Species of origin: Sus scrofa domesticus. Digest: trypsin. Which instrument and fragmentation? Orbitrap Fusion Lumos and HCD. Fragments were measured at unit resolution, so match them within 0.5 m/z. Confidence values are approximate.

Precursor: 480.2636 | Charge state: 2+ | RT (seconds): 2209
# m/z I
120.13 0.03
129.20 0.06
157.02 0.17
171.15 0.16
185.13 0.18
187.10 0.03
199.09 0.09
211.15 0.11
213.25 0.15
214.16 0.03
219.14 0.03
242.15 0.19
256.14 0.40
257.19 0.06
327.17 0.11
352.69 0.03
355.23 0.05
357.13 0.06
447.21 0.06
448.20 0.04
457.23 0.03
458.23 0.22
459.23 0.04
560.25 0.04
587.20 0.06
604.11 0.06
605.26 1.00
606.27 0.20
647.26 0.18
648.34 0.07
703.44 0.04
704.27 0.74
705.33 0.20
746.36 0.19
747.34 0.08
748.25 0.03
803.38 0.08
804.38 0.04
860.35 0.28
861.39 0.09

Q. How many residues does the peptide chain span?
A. It has 9 residues.

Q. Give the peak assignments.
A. 185.13 (y1 +R[Label:13C(6)15N(4)]), 242.15 (y2 +G), 357.13 (y3 +D), 458.23 (y4 +T), 605.26 (y5 +F), 704.27 (y6 +V), 352.69 (y6^2), 803.38 (y7 +V), 860.35 (y8 +G), 157.02 (b2 +VG), 256.14 (b3 +V), 355.23 (b4 +V), 587.20 (y5-18), 129.20 (a2), 327.17 (a4), 120.13 (imm. F), 459.23 (y4 13C), 606.27 (y5 13C), 705.33 (y6 13C), 804.38 (y7 13C), 861.39 (y8 13C)

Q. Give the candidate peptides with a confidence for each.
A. VGVVFTDGR[Label:13C(6)15N(4)], probability 0.99

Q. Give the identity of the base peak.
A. m/z 605.26 is due to y5, that is, the last 5 residues (FTDGR), charge 1+.

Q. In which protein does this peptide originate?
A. Matrilin-1 (MATN1, A0A4X1SK61), residues 379 to 387.